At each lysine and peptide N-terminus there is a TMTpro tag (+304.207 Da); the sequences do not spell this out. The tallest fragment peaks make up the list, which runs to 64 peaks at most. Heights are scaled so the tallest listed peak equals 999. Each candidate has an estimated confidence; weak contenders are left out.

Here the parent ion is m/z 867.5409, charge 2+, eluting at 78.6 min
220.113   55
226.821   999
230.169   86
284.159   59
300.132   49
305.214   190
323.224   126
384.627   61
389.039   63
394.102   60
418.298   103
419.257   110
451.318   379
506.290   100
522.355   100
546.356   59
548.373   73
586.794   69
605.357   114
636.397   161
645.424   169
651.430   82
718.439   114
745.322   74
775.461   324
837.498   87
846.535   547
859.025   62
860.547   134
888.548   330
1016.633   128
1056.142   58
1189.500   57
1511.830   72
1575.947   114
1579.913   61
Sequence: NSVLGLPLGGAK
ID confidence: secure, 99%
Precursor error: -1.4 ppm
Matched intensity: 51%
Taxon: Bdellovibrio bacteriovorus
Interpreted peaks: {"451.32": "y1+ +K", "522.36": "y2+ +A", "636.40": "y4+ +GG", "846.54": "y6+ +PL", "1016.63": "y8+ +GL", "419.26": "b1+ +N", "506.29": "b2+ +S", "605.36": "b3+ +V", "718.44": "b4+ +L", "775.46": "b5+ +G", "888.55": "b6+ +L", "860.55": "a6+", "859.03": "p-NH3++", "305.21": "cleaved tag"}

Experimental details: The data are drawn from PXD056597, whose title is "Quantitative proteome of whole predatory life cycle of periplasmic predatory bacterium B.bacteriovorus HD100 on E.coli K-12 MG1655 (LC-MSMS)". The sample material stems from Bdellovibrio bacteriovorus HD100. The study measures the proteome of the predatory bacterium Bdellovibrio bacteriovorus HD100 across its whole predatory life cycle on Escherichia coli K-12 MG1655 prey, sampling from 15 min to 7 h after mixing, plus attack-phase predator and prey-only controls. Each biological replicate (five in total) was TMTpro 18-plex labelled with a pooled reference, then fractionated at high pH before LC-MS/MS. Recorded for this sample: strain: HD100 and K-12 MG1655; material: cell pellet; genotype: wild type; medium: Ca/HEPES buffer. Digestion enzyme: trypsin. Acquisition was done on Orbitrap Fusion Lumos.